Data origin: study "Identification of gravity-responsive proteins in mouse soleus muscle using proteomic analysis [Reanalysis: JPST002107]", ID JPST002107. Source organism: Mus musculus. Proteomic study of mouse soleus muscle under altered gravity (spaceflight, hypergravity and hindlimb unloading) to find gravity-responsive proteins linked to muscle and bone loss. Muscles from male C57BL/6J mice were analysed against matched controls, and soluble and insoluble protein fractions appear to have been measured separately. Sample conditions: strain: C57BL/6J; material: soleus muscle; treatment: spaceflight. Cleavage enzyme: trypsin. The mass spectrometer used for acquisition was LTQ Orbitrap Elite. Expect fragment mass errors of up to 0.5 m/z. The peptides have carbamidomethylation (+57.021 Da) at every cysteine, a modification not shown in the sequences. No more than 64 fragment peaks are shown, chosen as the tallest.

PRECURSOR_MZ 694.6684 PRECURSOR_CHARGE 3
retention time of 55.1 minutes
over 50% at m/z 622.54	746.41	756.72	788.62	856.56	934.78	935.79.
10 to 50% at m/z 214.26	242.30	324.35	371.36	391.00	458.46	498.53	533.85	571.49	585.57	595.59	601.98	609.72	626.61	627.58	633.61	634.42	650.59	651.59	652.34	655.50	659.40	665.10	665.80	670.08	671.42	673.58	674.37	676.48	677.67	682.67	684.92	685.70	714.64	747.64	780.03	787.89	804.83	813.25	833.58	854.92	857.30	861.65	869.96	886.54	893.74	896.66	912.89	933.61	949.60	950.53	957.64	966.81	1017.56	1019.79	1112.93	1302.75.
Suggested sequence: ALWHFSCDVADGKYREK
How sure: 0.90
Also possible: none
Mods: only the fixed ones | Molecular formula: C93H136N26O27S | Calculated monoisotopic mass: 2080.9789 Da | Mass error: +2.1 ppm | Explained intensity: 17% | Protein match: Glycogen debranching enzyme (Agl, F8VPN4) | Position in protein: 253-269 | Protein's organism: Mus musculus
Assigned peaks: b3+ 371.36; y6++ 391.00; y14+++ 571.49; y4+ 595.59; y15+++ 633.61; b5+ 655.50; y12++ 714.64; y13++ 787.89; y14++ 856.56; y15++ 949.60; b8+ 1017.56; b11+ 1302.75